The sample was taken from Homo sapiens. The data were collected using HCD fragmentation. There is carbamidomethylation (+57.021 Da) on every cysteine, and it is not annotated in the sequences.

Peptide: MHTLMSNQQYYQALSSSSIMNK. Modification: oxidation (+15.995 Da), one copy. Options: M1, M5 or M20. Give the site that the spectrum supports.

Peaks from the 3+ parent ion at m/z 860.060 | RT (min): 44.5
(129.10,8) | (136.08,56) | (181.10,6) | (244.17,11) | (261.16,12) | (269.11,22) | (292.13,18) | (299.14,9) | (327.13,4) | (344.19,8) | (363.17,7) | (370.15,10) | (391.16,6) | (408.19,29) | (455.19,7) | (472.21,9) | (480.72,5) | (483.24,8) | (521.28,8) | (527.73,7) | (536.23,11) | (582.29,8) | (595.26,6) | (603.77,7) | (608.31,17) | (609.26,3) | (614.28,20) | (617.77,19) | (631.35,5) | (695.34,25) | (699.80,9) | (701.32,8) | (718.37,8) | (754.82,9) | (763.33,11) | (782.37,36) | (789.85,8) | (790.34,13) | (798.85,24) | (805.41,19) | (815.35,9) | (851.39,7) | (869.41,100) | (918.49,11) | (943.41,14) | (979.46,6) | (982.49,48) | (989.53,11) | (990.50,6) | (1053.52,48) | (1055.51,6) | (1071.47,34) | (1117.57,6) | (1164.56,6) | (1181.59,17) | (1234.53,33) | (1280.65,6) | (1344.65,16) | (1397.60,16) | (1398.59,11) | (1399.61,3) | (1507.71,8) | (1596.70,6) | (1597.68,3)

On the basis of y8 at 869.41, y9 at 982.49 and y10 at 1053.52, the site that fits is M20, not M5. The fragment evidence, y8 at 869.41, y9 at 982.49 and y10 at 1053.52, agrees with M20 but not with M1. The site of modification is M20; the peptide is MHTLMSNQQYYQALSSSSIM[Oxidation]NK.

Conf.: probable, 90%
Interpreted peaks: 129.10 is y1-H2O, 136.08 is imm. Y, 261.16 is y2, 269.11 is b2, 292.13 is internal QY, 299.14 is internal YY-CO, 327.13 is internal YY, 344.19 is y3-CH4SO, 363.17 is internal YQA, 370.15 is b3, 391.16 is y3-NH3, 408.19 is y3, 455.19 is internal QYY, 472.21 is b8^2, 483.24 is b4, 521.28 is y4, 527.73 is b9-NH3^2, 536.23 is b9^2, 582.29 is y11-H2O^2, 608.31 is y5, 609.26 is b10-NH3^2, 614.28 is b5, 617.77 is b10^2, 695.34 is y6, 701.32 is b6, 754.82 is b12-NH3^2, 763.33 is b12^2, 782.37 is y7, 789.85 is b13-H2O^2, 790.34 is b13-NH3^2, 798.85 is b13^2, 805.41 is y8-CH4SO, 815.35 is b7, 851.39 is y8-H2O, 869.41 is y8, 918.49 is y9-CH4SO, 943.41 is b8, 982.49 is y9, 989.53 is y10-CH4SO, 1053.52 is y10, 1071.47 is b9, 1164.56 is y11-NH3, 1181.59 is y11, 1234.53 is b10, 1280.65 is y12-CH4SO, 1344.65 is y12, 1397.60 is b11, 1507.71 is y13, 1596.70 is b13